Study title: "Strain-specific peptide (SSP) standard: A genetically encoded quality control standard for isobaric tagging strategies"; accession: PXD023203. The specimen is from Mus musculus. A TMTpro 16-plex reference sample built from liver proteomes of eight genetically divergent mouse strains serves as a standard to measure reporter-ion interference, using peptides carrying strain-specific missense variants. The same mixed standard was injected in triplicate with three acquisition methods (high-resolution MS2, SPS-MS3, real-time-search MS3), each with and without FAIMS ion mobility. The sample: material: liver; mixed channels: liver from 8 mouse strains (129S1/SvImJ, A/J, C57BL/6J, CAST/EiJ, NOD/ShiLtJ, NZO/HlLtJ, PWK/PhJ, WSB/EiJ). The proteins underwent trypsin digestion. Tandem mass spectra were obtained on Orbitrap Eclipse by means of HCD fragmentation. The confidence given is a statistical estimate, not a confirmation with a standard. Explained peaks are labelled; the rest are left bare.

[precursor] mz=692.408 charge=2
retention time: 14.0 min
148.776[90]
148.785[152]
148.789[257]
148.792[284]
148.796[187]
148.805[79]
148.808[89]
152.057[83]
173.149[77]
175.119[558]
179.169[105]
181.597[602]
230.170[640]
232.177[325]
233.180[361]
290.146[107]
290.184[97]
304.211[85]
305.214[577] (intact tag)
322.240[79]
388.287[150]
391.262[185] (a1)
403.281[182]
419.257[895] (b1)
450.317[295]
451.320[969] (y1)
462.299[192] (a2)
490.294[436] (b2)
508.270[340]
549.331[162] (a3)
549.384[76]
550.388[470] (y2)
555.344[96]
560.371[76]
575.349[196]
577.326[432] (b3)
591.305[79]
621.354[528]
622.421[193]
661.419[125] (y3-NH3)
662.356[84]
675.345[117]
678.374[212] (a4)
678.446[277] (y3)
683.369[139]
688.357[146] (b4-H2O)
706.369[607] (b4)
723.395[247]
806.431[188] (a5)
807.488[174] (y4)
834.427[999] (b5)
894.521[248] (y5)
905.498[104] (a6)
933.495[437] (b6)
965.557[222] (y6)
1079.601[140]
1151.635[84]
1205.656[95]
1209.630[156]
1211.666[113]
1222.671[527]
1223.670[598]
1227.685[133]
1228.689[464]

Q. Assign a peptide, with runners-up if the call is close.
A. [TMTpro]-NASEQVK[TMTpro]
Confidence: high, 99%

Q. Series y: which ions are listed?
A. y1, y2, y3, y4, y5 and y6.

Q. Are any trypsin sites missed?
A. No.